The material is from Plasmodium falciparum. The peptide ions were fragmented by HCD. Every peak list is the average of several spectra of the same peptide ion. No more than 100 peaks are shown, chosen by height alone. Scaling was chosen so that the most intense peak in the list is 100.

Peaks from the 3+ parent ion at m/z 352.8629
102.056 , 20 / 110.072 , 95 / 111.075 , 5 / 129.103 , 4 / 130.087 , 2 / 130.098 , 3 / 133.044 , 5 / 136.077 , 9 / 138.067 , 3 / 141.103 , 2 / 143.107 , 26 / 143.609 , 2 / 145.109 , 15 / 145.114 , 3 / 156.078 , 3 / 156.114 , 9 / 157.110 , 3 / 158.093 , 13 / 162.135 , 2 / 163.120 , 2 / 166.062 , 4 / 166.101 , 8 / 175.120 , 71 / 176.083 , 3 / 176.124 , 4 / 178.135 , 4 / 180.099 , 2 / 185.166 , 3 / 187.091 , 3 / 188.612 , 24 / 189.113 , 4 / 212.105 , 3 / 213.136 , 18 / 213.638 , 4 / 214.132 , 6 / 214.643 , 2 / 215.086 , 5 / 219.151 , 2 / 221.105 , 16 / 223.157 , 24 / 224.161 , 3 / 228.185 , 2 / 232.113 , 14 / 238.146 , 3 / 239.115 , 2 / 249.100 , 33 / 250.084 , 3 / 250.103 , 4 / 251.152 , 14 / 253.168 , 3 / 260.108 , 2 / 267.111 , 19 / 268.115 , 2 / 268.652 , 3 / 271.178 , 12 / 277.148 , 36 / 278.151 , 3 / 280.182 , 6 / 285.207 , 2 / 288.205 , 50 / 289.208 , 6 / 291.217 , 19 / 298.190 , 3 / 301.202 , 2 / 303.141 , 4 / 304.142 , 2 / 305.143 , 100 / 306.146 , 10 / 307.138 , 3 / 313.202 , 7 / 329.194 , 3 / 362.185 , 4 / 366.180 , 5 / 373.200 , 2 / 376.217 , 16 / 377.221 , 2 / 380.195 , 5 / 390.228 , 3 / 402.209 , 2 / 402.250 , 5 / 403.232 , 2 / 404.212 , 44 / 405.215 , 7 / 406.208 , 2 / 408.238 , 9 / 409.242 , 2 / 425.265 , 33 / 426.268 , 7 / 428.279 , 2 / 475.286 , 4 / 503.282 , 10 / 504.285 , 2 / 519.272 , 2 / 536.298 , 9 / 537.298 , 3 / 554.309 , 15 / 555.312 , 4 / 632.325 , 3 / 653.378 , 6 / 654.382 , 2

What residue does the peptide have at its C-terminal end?
Arginine (R)

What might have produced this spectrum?
[iTRAQ4plex]-C[Carbamidomethyl]VVEHIR
Est. probability: 0.99

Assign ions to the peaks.
305.14 b1, 110.07 immonium H, 175.12 y1, 288.21 y2, 404.21 b2, 277.15 a1, 425.27 y3, 249.10 internal EH-H2O, 223.16 internal HI-CO, 102.06 immonium E, 267.11 internal EH, 213.14 y3++, 376.22 a2, 554.31 y4, 145.11 tag ion, 251.15 internal HI, 158.09 y1-NH3, 271.18 y2-NH3, 503.28 b3, 306.15 b1 isotope, 536.30 y4-H2O, 408.24 y3-NH3, 405.22 b2 isotope, 426.27 y3 isotope, 289.21 y2 isotope, 653.38 y5, 366.18 internal VEH, 133.04 immonium C(cam), 380.20 internal EHI, 111.08 immonium H isotope, 475.29 a3, 555.31 y4 isotope, 176.12 y1 isotope, 362.19 internal EHI-H2O, 250.10 internal EH-H2O isotope, 213.64 y3++ isotope, 268.65 y4-H2O++, 632.33 b4, 278.15 a1 isotope, 224.16 internal HI-CO isotope, 537.30 y4-H2O isotope, 157.11 y1-H2O, 377.22 a2 isotope, 504.29 b3 isotope, 409.24 y3-NH3 isotope, 239.12 internal EH-CO, 268.12 internal EH isotope, 654.38 y5 isotope

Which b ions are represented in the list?
b1, b2, b3 and b4.

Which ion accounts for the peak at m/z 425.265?
The ion y3 accounts for m/z 425.265: the last 3 residues (HIR), charge 1+.

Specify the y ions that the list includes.
y1, y2, y3, y4 and y5.